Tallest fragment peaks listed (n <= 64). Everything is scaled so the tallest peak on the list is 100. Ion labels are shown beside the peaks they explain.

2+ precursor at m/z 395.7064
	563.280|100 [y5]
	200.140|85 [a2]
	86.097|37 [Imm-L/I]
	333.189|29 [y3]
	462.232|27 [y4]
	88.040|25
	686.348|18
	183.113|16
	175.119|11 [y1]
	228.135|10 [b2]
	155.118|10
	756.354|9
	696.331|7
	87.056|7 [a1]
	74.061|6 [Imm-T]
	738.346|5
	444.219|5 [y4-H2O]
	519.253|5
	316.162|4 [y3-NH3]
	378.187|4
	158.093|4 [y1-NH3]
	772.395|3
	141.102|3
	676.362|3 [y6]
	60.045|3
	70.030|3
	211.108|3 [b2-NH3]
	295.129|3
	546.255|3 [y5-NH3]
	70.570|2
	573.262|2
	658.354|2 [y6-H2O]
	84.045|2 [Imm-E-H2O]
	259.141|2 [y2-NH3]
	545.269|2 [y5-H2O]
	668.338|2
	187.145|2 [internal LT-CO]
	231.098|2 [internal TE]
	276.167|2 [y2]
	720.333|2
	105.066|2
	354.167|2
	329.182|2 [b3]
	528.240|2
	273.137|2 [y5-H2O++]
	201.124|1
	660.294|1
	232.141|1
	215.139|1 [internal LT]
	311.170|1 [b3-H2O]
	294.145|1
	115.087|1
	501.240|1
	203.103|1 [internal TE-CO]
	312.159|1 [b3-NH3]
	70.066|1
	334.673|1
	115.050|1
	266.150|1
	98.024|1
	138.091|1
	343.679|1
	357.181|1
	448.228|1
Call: NLTEGTR
Chance of being right: 99%
PTMs: none
Elemental formula: C31H55N11O13
Calculated monoisotopic mass: 789.3981 Da
Precursor error: +0.2 ppm
Explained intensity: 71%
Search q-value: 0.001
Protein: Tryptophan synthase beta chain (trpB, A0A7H8UJM0)
Observed mass: 789.398 Da
Stretches of unproven order: none

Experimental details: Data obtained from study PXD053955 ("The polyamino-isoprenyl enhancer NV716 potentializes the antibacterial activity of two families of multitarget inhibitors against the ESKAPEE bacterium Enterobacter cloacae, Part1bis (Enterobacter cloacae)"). The biological source of the sample is Enterobacter cloacae. Experimental condition: strain: ATCC 23355; material: cell lysate; extract: streptavidin enrichment of click-labelled proteins. Digestion: trypsin. Acquisition was done on Q Exactive Plus. Note that fragments of known charge are reported as if singly charged.